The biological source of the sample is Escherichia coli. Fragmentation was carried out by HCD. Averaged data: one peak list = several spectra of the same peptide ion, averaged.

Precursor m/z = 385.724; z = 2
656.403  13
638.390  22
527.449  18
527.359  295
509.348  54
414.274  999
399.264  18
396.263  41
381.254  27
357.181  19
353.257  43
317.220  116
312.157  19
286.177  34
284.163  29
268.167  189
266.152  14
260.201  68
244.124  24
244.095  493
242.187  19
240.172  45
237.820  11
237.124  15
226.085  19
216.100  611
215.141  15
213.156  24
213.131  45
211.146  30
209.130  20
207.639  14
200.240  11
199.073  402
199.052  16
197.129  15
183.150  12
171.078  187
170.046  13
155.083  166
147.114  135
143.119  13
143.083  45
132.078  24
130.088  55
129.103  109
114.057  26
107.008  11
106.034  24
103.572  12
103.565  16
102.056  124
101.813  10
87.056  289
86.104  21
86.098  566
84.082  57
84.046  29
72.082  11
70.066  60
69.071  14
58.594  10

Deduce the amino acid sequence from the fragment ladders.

The precursor, m/z 385.724 with charge state 2+, has neutral mass 769.433 Da.

Beginning at water plus a proton (19.018), read the y ions from the C-terminus:
y1 147.114: +128.096 = K
y2 260.201: +113.087 = L/I
y3 317.220: +57.019 = G
y4 414.274: +97.054 = P
y5 527.359: +113.085 = L/I
y6 656.403: +129.044 = E
Step from the final y ion to the whole peptide (MH+): 114.04 = tentatively N, or G + G

Start at 1.007 (a proton) and follow the b series from the N-terminus:
b2 244.095: +243.088 = tentatively D + Q, or E + N, or G + W, order unknown
b3 357.181: +113.086 = L/I

Together the steps give <gap 114.04>ELPGLK, with each open stretch written as its mass. Mass does not tell L from I, so L stands for either.

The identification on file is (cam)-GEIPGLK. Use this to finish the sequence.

Gap 114.04 -> (cam)-G (114.043)
Its calculated mass is 769.433 Da, and the precursor gives 769.433.

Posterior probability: 98%
Peak identities:
imm. P 70.066
imm. E-H2O 84.046
imm. K-NH3 84.082
imm. L/I 86.098
a1 87.056
imm. E 102.056
y1-H2O 129.103
y1-NH3 130.088
y1 147.114
internal PG 155.083
internal IP-CO 183.150
y4²⁺ 207.639
internal IP 211.146
a2 216.100
b2-H2O 226.085
y2-H2O 242.187
b2 244.095
y2 260.201
internal IPG 268.167
y3 317.220
b3 357.181
internal IPGL 381.254
y4-H2O 396.263
y4 414.274
y5 527.359
y6-H2O 638.390
y6 656.403